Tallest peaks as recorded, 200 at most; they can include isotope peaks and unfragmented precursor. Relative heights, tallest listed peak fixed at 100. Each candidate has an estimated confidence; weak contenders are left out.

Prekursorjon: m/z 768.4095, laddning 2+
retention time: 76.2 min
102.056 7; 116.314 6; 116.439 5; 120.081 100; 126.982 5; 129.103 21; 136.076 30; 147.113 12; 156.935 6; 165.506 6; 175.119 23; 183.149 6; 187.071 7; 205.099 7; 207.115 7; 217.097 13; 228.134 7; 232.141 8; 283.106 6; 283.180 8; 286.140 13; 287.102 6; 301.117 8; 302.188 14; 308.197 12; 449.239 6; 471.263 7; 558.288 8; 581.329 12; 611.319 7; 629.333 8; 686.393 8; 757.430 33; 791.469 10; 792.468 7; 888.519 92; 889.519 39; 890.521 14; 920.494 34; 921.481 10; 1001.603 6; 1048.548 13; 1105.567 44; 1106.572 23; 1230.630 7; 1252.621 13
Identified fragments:
y1: 147.113
y5: 581.329
y7: 791.469
y8: 888.519
y9: 1001.603
y1-H2O: 129.103
b2-H2O: 217.097
a2: 207.115
int. NL: 228.134
int. EGN-H2O: 283.106
int. EGN: 301.117
int. LPP: 308.197
int. PPIY: 471.263
int. PPIYSA: 629.333
imm E: 102.056
imm F: 120.081
imm Y: 136.076
y7+i: 792.468
y8+i: 889.519
y8+2i: 890.521
Best candidate: FSEGNLPPIYSAIK, fairly high
Modified residues: none | Chemical formula: C72H110N16O21 | Calculated mass: 1534.8031 Da | Error: +0.8 ppm | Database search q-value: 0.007 | Source protein: ATP synthase subunit beta, chloroplastic (atpB, A0T0D2) | Stretches of unproven order: F1-N5, P8-I9, Y10-I13
Likely also present: ADVFGQYANLNLGR, 2+, precursor 769.39. Ions: y1 175.119, b2 187.071, y2 232.141, b3 286.140, y6 686.393, y7 757.430, y8 920.494, y9 1048.548

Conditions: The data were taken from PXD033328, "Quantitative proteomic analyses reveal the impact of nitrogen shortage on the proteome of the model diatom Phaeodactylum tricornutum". The analysed material came from Phaeodactylum tricornutum. The sample: strain: Pt1 CCMP2561; material: cells; time: 7 days. The digestion used trypsin. Instrument: Q Exactive HF (fragmentation by HCD).